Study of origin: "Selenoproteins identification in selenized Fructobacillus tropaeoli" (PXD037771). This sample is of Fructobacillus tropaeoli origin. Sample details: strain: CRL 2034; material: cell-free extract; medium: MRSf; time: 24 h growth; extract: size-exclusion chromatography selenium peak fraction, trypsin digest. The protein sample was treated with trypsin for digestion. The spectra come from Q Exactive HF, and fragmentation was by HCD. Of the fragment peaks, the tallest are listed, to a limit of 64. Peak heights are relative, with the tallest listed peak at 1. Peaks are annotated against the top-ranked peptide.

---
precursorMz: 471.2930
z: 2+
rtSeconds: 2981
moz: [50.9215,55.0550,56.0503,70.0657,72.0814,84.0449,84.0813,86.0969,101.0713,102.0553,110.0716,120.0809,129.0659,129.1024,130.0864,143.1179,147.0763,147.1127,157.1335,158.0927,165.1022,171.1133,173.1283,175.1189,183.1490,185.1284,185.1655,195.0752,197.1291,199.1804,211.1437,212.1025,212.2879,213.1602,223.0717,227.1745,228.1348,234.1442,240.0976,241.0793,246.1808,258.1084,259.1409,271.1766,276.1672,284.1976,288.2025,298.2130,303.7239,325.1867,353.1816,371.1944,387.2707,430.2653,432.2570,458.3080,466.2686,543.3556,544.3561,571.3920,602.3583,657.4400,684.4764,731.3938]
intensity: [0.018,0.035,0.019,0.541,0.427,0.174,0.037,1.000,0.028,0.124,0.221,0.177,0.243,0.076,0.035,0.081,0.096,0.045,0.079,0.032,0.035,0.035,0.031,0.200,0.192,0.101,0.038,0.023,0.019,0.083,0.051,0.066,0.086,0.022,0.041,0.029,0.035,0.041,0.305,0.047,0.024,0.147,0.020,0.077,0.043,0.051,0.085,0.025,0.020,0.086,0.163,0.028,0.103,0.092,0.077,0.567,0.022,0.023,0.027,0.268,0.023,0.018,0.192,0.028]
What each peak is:
86.0969 → immonium L/I
458.3080 → y4
72.0814 → immonium V
240.0976 → b2-H2O
571.3920 → y5
175.1189 → y1
684.4764 → y6
84.0449 → immonium E-H2O
353.1816 → b3-H2O
258.1084 → b2
102.0553 → a1
387.2707 → y3
185.1284 → internal IA
288.2025 → y2
199.1804 → internal LI-CO
143.1179 → internal AV-CO
157.1335 → internal IA-CO
271.1766 → y2-NH3
284.1976 → internal IAV
241.0793 → b2-NH3
185.1655 → internal VL-CO
171.1133 → internal AV
158.0927 → y1-NH3
227.1745 → internal LI
101.0713 → immonium Q
371.1944 → b3
298.2130 → internal LIA
466.2686 → b4-H2O
213.1602 → internal VL
Sequence: EQLIAVLR (confidence 99%)
Calculated mass: 940.5706 Da | Error: +0.9 ppm | Bonds covered: 6 of 7 | Precursor neutral mass: 940.571 Da | Order not fixed by the main ion series: E1-Q2